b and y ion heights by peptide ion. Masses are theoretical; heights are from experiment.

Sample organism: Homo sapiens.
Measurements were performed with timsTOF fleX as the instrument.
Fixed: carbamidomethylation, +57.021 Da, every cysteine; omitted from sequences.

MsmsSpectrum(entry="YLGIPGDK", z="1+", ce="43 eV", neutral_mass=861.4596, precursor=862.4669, ions=[(277.155, 61, "b2"), (334.176, 57, "b3"), (416.214, 100, "y4"), (586.320, 38, "y6"), (716.361, 36, "b7")])

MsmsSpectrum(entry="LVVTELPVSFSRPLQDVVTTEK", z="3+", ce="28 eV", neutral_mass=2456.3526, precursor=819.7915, ions=[(413.276, 28, "b4"), (655.403, 36, "b6"), (803.925, 46, "y14++"), (853.460, 100, "y15++"), (901.986, 78, "y16++"), (958.528, 41, "y17++"), (1073.573, 64, "y19++"), (1123.107, 44, "y20++")])

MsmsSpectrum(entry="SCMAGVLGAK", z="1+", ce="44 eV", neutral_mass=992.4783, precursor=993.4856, ions=[(544.345, 43, "y6"), (606.237, 35, "b6"), (615.382, 100, "y7"), (719.321, 27, "b7"), (847.380, 22, "b9")])

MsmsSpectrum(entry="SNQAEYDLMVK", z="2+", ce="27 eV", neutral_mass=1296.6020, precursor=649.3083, ions=[(377.222, 100, "y3"), (401.178, 58, "b4"), (530.221, 58, "b5"), (605.333, 73, "y5"), (768.396, 63, "y6"), (897.439, 72, "y7"), (921.395, 50, "b8"), (968.476, 29, "y8"), (1096.534, 56, "y9")])

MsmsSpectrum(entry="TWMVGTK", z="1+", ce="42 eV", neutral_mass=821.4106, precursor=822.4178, ions=[(288.134, 30, "b2"), (305.182, 56, "y3"), (404.250, 100, "y4"), (419.175, 38, "b3"), (518.243, 28, "b4"), (535.291, 55, "y5"), (575.265, 10, "b5"), (676.312, 28, "b6"), (721.370, 15, "y6")])

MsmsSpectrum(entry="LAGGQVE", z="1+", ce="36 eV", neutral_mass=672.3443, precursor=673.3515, ions=[(299.171, 76, "b4"), (375.187, 22, "y3"), (427.230, 100, "b5"), (432.209, 52, "y4"), (489.230, 50, "y5"), (526.298, 72, "b6"), (560.267, 34, "y6")])

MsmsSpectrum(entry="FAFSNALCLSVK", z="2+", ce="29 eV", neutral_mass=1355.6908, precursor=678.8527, ions=[(333.213, 44, "y3"), (366.181, 45, "b3"), (446.297, 52, "y4"), (453.213, 7, "b4"), (606.328, 55, "y5"), (638.293, 47, "b6"), (719.412, 17, "y6"), (751.377, 19, "b7"), (790.449, 100, "y7"), (904.492, 40, "y8"), (991.524, 32, "y9"), (1138.593, 31, "y10")])

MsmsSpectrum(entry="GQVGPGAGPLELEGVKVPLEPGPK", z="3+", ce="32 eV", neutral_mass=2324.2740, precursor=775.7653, ions=[(285.156, 38, "b3"), (342.177, 55, "b4"), (398.240, 28, "y4"), (439.230, 14, "b5"), (496.251, 48, "b6"), (560.840, 47, "y11++"), (567.289, 40, "b7"), (624.310, 37, "b8"), (681.903, 39, "y13++"), (737.419, 37, "y7"), (745.404, 25, "b16++"), (746.424, 39, "y14++"), (834.447, 30, "b10"), (836.488, 24, "y8"), (851.493, 47, "y16++"), (880.004, 30, "y17++"), (915.522, 32, "y18++"), (944.033, 37, "y19++"), (964.528, 32, "b20++"), (964.583, 61, "y9"), (992.559, 100, "y20++"), (1021.070, 63, "y21++"), (1070.604, 48, "y22++")])

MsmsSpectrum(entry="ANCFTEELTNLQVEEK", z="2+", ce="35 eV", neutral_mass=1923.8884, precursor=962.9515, ions=[(276.155, 47, "y2"), (346.118, 58, "b3"), (405.198, 48, "y3"), (493.186, 85, "b4"), (504.266, 74, "y4"), (632.325, 62, "y5"), (723.277, 43, "b6"), (745.409, 100, "y6"), (852.319, 8, "b7"), (859.452, 25, "y7"), (960.500, 85, "y8"), (965.403, 45, "b8"), (1066.451, 52, "b9"), (1073.584, 38, "y9"), (1180.494, 36, "b10"), (1202.626, 61, "y10"), (1331.669, 23, "y11"), (1421.637, 9, "b12"), (1432.717, 52, "y12")])

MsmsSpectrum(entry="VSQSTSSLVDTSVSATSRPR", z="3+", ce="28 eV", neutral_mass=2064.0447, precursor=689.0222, ions=[(387.714, 79, "y7++"), (402.198, 49, "b4"), (531.289, 59, "y10++"), (588.802, 55, "y11++"), (638.336, 95, "y12++"), (687.390, 9, "y6"), (694.878, 90, "y13++"), (738.394, 100, "y14++"), (781.910, 62, "y15++"), (790.394, 29, "b8"), (875.950, 41, "y17++"), (889.463, 32, "b9"), (945.974, 67, "b19++"), (983.495, 66, "y19++")])

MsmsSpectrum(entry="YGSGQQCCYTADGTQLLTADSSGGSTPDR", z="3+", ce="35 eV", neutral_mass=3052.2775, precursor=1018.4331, ions=[(387.199, 40, "y3"), (488.246, 31, "y4"), (575.278, 67, "y5"), (621.263, 35, "b6"), (632.294, 50, "y13++"), (632.300, 17, "y6"), (688.836, 49, "y14++"), (689.321, 48, "y7"), (776.353, 31, "y8"), (863.385, 12, "y9"), (889.414, 100, "y18++"), (924.932, 47, "y19++"), (978.412, 42, "y10"), (1049.449, 10, "y11"), (1150.497, 10, "y12"), (1205.435, 5, "b10"), (1276.472, 11, "b11"), (1549.568, 11, "b14")])

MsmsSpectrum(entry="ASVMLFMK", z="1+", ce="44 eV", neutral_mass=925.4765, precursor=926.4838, ions=[(389.185, 100, "b4"), (425.222, 80, "y3"), (538.306, 68, "y4"), (649.338, 92, "b6"), (669.346, 76, "y5"), (780.378, 61, "b7")])